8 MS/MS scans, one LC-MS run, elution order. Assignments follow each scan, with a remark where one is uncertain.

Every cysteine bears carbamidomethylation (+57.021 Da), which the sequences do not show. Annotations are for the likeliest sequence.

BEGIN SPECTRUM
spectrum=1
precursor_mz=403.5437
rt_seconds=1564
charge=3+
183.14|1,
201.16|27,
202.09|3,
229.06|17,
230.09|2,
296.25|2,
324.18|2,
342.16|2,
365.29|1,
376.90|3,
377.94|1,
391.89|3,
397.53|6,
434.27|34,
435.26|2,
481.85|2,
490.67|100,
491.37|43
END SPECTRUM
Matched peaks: 376.90 y6++ | 434.27 y7++ +N[+0.9840] | 490.67 y8++ +L | 229.06 b2 +DL | 342.16 b3 +L | 324.18 b3-H2O | 201.16 a2
Call: DLLN[+0.9840]EHLPEK
Confidence in the match: 70%

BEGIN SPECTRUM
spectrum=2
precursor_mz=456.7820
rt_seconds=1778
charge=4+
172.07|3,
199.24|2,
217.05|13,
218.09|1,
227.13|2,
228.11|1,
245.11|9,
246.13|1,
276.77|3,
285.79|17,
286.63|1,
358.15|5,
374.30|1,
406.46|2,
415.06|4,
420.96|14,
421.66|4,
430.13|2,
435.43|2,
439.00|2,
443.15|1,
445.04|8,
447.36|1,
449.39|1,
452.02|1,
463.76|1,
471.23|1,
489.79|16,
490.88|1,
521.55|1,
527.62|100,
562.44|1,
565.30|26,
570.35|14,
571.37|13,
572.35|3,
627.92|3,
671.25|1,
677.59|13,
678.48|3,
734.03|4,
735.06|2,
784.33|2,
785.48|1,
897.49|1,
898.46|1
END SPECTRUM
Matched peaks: 570.35 y5 | 285.79 y5++ | 677.59 y13++ | 734.03 y14++ +I | 489.79 y14+++ | 527.62 y15+++ +I | 565.30 y16+++ +I | 245.11 b2 +MI | 358.15 b3 +I | 627.92 b12++ | 217.05 a2
Call: MIIIGEKLN[+0.9840]GAIPVVKK
Confidence in the match: 95%
PTMs: deamidation on N9
Precursor mass error: +1.9 ppm
From protein: Methylcorrinoid:tetrahydrofolate methyltransferase (mtqA, P0DX08)

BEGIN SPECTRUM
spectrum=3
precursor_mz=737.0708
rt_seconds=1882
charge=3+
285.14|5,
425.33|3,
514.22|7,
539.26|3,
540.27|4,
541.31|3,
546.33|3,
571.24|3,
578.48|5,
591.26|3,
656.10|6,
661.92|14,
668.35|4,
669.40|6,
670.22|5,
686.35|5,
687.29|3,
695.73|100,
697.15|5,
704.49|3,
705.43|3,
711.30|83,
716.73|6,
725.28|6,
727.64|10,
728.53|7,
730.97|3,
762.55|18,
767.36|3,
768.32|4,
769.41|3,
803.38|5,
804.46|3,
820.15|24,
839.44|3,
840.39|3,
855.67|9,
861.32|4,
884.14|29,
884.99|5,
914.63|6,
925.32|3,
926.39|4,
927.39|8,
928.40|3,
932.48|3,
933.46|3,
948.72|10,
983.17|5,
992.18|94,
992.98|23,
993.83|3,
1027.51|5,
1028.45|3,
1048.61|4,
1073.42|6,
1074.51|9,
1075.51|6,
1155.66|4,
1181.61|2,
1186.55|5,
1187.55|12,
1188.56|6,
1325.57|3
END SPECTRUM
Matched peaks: 1155.66 y10 | 578.48 y10++ | 762.55 y14++ | 820.15 y15++ +N[+0.9840] | 855.67 y16++ +A | 884.14 y17++ +G | 948.72 y18++ +E | 992.18 y19++ +S | 661.92 y19+++ | 1048.61 y20++ +I | 571.24 b6 | 686.35 b7 +N[+0.9840] | 425.33 b4-H2O | 668.35 b7-H2O | 669.40 b7-NH3
Call: IISEGAN[+0.9840]GPLTPEADEILIKK
Confidence in the match: 90%
PTMs: deamidation on N7
Precursor mass error: +0.7 ppm

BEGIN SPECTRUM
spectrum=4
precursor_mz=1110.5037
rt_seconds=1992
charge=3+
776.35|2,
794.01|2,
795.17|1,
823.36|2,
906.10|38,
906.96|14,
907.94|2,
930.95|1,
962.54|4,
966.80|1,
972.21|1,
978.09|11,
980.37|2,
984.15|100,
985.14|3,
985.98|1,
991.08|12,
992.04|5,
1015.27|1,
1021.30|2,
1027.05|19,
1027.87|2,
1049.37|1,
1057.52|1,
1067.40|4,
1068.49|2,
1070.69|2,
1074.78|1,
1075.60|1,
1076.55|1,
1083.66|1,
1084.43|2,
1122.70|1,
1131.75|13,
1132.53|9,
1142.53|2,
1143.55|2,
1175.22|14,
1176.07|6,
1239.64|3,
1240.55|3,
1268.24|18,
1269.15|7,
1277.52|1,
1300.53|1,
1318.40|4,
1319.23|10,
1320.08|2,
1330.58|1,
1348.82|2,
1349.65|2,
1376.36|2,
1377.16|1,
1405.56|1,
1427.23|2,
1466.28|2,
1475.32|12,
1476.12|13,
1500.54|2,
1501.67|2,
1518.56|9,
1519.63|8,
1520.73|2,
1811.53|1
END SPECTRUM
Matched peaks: 823.36 y8 | 906.10 y16++ | 991.08 y18++ +GI | 1131.75 y21++ +PLA | 1175.22 y22++ +S | 1239.64 y23++ +E | 1268.24 y24++ +G | 1376.36 y26++ +DT | 1475.32 y28++ +PT | 984.15 y28+++ | 1518.56 b15 | 1466.28 y28-H2O++ | 1500.54 b15-H2O | 1501.67 b15-H2O M+1 | 1519.63 b15 M+1
Call: SYEPTDTGESPLAGIPEWVNTTCPHCGGPAK picked at isotope +1
Confidence in the match: 90%
PTMs: only the fixed ones
From protein: Leucine--tRNA ligase (leuS, A0ABT5UUW2)

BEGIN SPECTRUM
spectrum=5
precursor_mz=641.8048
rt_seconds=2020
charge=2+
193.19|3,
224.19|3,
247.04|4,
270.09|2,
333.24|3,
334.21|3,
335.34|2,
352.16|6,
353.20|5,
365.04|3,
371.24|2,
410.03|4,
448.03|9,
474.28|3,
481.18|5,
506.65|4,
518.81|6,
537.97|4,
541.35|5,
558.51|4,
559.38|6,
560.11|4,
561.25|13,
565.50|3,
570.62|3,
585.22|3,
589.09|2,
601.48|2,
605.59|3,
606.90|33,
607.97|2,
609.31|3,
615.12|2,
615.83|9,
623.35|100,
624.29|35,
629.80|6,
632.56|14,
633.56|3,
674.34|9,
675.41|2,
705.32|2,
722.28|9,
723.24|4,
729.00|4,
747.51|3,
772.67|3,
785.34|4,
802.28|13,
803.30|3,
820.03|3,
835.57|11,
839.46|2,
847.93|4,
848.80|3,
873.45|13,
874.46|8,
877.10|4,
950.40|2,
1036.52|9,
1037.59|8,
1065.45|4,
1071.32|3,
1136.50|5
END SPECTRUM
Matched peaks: 333.24 y3 +DAK | 448.03 y4 +D | 561.25 y5 +I | 674.34 y6 +I | 802.28 y7 +Q | 873.45 y8 +A | 1036.52 y9 +Y | 518.81 y9++ | 247.04 b2 +N[+0.9840]M | 410.03 b3 +Y | 481.18 b4 +A | 609.31 b5 +Q | 722.28 b6 +I | 835.57 b7 +I | 950.40 b8 +D | 1065.45 b9 +D | 1136.50 b10 +A | 785.34 y7-NH3 | 705.32 b6-NH3 | 632.56 precursor-H2O++ | 675.41 y6 M+1 | 723.24 b6 M+1 | 803.30 y7 M+1 | 874.46 y8 M+1 | 1037.59 y9 M+1
Call: N[+0.9840]MYAQIIDDAK
Confidence in the match: 98%
PTMs: deamidation on N1
Precursor mass error: +3.1 ppm
From protein: Large ribosomal subunit protein uL18 (rplR, A0AAC9W207)

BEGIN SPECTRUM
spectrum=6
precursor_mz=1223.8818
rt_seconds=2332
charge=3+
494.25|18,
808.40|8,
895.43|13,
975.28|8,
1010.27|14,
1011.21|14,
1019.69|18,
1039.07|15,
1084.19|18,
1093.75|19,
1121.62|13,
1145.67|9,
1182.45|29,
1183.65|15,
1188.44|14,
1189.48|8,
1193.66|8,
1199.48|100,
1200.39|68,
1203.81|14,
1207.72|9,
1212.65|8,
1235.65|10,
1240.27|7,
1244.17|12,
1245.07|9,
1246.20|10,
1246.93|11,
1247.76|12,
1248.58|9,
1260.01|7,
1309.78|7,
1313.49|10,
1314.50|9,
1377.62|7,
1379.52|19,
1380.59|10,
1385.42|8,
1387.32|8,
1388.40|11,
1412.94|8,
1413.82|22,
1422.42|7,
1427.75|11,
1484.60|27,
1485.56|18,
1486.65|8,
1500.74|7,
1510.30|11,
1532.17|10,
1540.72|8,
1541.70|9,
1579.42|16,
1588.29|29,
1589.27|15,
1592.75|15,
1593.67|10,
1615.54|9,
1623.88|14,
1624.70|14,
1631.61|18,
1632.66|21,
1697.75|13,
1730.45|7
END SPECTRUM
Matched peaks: 494.25 y4 | 808.40 y8 | 895.43 y9 +S | 1010.27 y10 +D | 1182.45 y12 +GD | 1313.49 y13 +M | 1484.60 y15 +GN | 1631.61 y16 +F | 975.28 y19++ +SMV | 1039.07 y20++ +Q | 1145.67 y22++ +NV | 1309.78 y26++ | 1540.72 y30++ | 1093.75 b20++ | 1388.40 b26++ | 1697.75 b33++ | 1235.65 b23-H2O++ | 1422.42 b27-H2O++ | 1379.52 b26-NH3++ or b26-H2O++ | 1183.65 y12 M+1 | 1314.50 y13 M+1 | 1485.56 y15 M+1 | 1632.66 y16 M+1
Call: DMN[+0.9840]DIPHDIGTAVNVQSMVFGNMGDDSGTGVAFTR
Confidence in the match: 75%
Other candidates: DMNDIPHDIGTAVNVQSMVFGNMGDDSGTGVAFTR picked at isotope +1 (confidence 10%)

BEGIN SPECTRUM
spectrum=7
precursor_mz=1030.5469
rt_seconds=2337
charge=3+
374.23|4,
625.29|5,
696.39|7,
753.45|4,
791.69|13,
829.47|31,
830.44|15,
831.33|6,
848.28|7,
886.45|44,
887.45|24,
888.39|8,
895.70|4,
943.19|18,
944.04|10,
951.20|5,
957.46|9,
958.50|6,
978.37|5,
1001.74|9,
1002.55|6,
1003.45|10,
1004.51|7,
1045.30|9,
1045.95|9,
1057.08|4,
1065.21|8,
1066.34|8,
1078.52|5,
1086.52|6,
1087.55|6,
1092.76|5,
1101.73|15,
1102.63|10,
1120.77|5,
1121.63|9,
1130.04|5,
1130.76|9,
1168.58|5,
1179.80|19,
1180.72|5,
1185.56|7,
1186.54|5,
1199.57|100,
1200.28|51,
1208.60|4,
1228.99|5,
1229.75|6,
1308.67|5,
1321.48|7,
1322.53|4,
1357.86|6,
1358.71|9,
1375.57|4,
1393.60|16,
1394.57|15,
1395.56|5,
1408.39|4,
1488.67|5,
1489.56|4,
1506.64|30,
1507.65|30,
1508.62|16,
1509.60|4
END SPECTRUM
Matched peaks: 374.23 y3 +VQK | 829.47 y7 | 886.45 y8 +G | 957.46 y9 +A | 1086.52 y10 +E | 1185.56 y11 +V | 791.69 y15++ | 1208.60 b11 | 1001.74 b19++ | 1130.76 b22++ +EAG | 1308.67 b25++ +PCV | 1168.58 y11-NH3 | 1121.63 b22-H2O++ | 830.44 y7 M+1 | 887.45 y8 M+1 | 958.50 y9 M+1 | 1186.54 y11 M+1
Call: IGM[+15.9949]TQIFTENGTVVPVTVVEAGPCVVVQK picked at isotope +1
Confidence in the match: 90%
PTMs: oxidation on M3
From protein: Large ribosomal subunit protein uL3 (rplC, A0A6N2ZUC4)

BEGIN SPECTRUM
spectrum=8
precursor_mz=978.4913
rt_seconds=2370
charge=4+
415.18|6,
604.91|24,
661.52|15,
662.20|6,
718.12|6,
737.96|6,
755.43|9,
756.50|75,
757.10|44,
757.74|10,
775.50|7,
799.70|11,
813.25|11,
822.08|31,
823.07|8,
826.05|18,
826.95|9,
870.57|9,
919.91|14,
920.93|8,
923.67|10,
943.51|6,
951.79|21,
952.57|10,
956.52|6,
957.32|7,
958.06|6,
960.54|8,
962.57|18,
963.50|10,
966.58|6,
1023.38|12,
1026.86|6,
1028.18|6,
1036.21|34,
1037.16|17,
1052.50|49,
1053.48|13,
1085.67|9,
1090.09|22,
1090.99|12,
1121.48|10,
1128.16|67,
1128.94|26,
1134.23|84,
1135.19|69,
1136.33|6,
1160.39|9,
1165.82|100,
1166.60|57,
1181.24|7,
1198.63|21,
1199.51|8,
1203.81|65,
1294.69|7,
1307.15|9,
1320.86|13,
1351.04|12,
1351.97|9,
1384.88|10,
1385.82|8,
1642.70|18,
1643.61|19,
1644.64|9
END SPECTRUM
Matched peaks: 604.91 y10++ | 661.52 y11++ +L | 775.50 y13++ +DL | 826.05 y14++ +T | 962.57 y16++ +CI | 1036.21 y17++ +F | 1085.67 y18++ +V | 1134.23 y19++ +P | 756.50 y19+++ | 1198.63 y20++ +E | 799.70 y20+++ | 1320.86 y22++ +DE | 923.67 y23+++ +K | 966.58 y24+++ +E | 1023.38 y26+++ +LG | 1052.50 y27+++ +S | 1090.09 y28+++ +I | 1128.16 y29+++ +N | 1165.82 y30+++ +I | 415.18 b4 | 755.43 b7 +INI | 1642.70 b15 | 822.08 b15++ | 870.57 b16++ +P | 919.91 b17++ +V | 1294.69 b23++ | 1351.04 b24++ +L | 956.52 y8-H2O | 957.32 y8-NH3 | 1384.88 y23++ or b13 | 1643.61 b15 M+1
Call: DGEIINISLGEKDEEPVFCITDLLPHLSQEQNQK picked at isotope +2
Confidence in the match: 65%
Other candidates: DGEILNISLGEKDEEPVFCITDLLPHLSQEQNQK picked at isotope +2 (confidence 30%)

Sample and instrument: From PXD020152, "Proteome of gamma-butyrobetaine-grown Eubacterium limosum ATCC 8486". Sampled organism(s): Eubacterium limosum. Sample details: strain: ATCC 8486; genome: CP019962.1; material: cells; treatment: gamma-butyrobetaine as growth substrate; dose: 50 mM; medium: defined anaerobic low salt medium. Protease for the digest: trypsin. Note that the instrument was Orbitrap Fusion. The fragment scans are low resolution (about ±0.5 m/z).